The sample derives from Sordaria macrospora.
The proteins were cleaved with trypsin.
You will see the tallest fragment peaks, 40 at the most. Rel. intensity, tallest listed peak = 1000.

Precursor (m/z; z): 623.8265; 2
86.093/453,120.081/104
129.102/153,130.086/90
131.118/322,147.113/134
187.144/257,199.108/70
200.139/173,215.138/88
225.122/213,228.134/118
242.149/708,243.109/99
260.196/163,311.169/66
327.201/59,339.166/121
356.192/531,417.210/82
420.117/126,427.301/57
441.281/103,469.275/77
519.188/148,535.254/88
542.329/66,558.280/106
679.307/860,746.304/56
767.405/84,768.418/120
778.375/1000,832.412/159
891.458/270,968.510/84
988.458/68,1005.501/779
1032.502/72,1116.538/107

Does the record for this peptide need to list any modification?
Yes, the peptide bears carbamidomethylation on C8.

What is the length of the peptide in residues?
11 residues long.

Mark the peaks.
129.102 is y1-H2O+, 130.086 is y1-NH3+, 147.113 is y1+, 200.139 is internal NI-CO, 225.122 is b2-NH3+, 228.134 is internal NI, 242.149 is b2+, 243.109 is internal QN, 260.196 is y2+, 327.201 is internal NIV, 339.166 is b3-NH3+, 356.192 is b3+, 420.117 is internal GSC[Carbamidomethyl]D, 441.281 is a4+, 469.275 is b4+, 535.254 is y4+, 558.280 is y10-H2O++, 679.307 is y6+, 778.375 is y7+, 891.458 is y8+, 1005.501 is y9+, 1116.538 is y10-NH3+

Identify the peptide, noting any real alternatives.
IQNIVGSC[Carbamidomethyl]DIK (almost certain)

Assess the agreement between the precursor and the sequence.
With a calculated m/z of 623.8266, the error comes to -0.2 ppm.

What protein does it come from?
TATA-box-binding protein (SMACR_03405, A0A8S8ZVG2), residues 174 to 184.